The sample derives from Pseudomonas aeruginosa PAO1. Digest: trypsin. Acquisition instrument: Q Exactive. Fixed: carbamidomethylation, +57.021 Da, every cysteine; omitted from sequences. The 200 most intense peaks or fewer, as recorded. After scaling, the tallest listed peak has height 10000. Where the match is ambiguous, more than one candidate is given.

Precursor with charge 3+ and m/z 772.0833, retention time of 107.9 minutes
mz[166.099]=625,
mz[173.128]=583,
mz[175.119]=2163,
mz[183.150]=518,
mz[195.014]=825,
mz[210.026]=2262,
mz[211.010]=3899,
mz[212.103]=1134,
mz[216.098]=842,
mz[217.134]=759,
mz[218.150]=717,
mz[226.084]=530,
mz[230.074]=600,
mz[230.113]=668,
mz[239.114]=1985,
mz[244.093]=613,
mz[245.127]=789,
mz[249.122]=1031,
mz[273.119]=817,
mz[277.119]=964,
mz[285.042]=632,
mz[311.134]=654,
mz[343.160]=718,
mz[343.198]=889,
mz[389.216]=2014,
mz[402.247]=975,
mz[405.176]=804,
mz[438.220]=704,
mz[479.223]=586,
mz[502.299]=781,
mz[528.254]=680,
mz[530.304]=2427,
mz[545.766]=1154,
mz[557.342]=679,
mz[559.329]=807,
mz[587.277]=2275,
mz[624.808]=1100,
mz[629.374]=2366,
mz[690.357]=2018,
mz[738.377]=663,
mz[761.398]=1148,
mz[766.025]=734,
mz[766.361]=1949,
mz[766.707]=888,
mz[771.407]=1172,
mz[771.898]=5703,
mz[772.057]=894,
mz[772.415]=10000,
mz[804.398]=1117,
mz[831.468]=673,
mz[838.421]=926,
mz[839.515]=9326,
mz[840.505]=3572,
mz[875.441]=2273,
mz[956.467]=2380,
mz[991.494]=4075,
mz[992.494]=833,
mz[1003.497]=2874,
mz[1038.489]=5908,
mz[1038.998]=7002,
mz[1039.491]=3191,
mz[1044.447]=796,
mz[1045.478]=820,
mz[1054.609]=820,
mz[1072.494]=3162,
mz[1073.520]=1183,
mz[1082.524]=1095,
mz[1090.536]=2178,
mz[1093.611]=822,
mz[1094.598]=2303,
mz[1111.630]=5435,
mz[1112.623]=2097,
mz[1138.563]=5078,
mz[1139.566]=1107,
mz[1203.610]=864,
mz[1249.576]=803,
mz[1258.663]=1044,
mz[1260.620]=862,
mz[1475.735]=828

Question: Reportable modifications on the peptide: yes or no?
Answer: No reportable modification.

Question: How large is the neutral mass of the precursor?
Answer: Applying (m/z − 1.00728) × 3 yields 2313.228 Da.

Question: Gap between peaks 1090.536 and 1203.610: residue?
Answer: gap=113.074; residue=leucine or isoleucine (L/I); residue mass=113.084

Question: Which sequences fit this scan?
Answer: SRIFADNAQSIGNTPLVQINR
Certainty: 0.99

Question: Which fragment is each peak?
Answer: 839.52 -> y7 | 1111.63 -> y10 | 1003.50 -> b9 | 530.30 -> y4 | 629.37 -> y5 | 1094.60 -> y10-NH3 | 875.44 -> b8 | 1090.54 -> b10 | 175.12 -> y1 | 690.36 -> b6 | 1073.52 -> b10-NH3 | 545.77 -> b10 2+ | 804.40 -> b7 | 402.25 -> y3 | 1203.61 -> b11 | 1260.62 -> b12 | 1475.74 -> b14 | 1093.61 -> y10-H2O | 1054.61 -> y9 | 273.12 -> internal GNT | 438.22 -> b8 2+ | 738.38 -> b14 2+

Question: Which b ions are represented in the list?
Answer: b6, b7, b8, b9, b10, b11, b12 and b14.

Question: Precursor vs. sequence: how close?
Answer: Expected m/z 772.0803; deviation +3.9 ppm.